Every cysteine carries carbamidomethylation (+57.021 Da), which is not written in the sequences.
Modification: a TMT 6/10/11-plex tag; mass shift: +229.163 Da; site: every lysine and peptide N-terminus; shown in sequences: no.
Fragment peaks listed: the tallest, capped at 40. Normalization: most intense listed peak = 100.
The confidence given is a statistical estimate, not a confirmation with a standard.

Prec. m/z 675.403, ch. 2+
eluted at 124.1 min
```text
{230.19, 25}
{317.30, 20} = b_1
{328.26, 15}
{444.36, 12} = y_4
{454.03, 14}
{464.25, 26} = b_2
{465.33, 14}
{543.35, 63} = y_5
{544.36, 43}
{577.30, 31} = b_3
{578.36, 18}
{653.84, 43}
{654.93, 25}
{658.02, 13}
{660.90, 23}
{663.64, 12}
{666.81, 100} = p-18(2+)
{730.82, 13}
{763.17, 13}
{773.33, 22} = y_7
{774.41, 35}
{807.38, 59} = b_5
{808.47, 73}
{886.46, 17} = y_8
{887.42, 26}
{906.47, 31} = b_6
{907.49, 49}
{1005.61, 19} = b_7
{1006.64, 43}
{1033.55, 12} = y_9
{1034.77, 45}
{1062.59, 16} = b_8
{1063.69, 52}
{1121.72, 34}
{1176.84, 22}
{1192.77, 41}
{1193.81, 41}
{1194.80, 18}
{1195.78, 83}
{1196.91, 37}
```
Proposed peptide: SFLTEVVGIR
Confidence: very high
PTMs: only the fixed ones
Molecular formula: C59[13C]4H105N14[15N]O17
Calculated monoisotopic mass: 1348.7917 Da
Matched intensity: 33%
Cleavages seen: 7 of 9
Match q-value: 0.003
Protein match: ornithine carbamoyltransferase (PAPYR_676, M4QW99)
Position in protein: 128-137
Taxon: Paratrimastix pyriformis
Order taken from the database: T4-E5, I9-R10

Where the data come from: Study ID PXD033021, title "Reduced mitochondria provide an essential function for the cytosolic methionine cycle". Sample organism: Paratrimastix pyriformis. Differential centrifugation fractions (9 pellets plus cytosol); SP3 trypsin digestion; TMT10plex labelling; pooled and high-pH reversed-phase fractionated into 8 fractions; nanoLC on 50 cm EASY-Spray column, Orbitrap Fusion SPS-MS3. Proteins were digested with trypsin. Instrument used: Orbitrap Fusion. Fragmentation used: CID. Fragment m/z values are accurate only to about 0.5.